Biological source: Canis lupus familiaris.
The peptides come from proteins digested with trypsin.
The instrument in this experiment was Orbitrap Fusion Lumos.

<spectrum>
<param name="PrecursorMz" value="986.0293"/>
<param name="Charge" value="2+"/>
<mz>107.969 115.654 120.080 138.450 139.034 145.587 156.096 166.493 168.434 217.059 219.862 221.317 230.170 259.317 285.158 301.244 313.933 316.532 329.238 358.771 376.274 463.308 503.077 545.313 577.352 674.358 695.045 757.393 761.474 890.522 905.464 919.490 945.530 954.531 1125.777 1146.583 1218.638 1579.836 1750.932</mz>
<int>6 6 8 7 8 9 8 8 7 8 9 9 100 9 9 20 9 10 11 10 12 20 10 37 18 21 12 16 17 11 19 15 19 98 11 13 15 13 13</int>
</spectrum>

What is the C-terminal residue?
It is lysine (K).

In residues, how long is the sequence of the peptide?
It has 13 residues.

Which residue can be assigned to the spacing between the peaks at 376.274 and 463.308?
That is a gap of 87.034, so it matches serine (S) (residue mass 87.032).

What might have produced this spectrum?
[+229.1629]-VTDEM[+15.9949]FLEALNSK[+229.1629] (almost certain)

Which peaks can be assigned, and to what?
376.274 [y1], 463.308 [y2], 577.352 [y3], 761.474 [y5], 890.522 [y6], 329.238 [b1], 545.313 [b3], 674.358 [b4], 757.393 [b5-CH4SO], 1146.583 [b8-CH4SO], 301.244 [a1], 120.080 [F immonium], 230.170 [whole tag]

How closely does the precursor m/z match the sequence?
Using the theoretical m/z of 986.0291, one obtains an error of +0.2 ppm.

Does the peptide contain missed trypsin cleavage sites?
None were missed.

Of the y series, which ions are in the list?
y1, y2, y3, y5 and y6.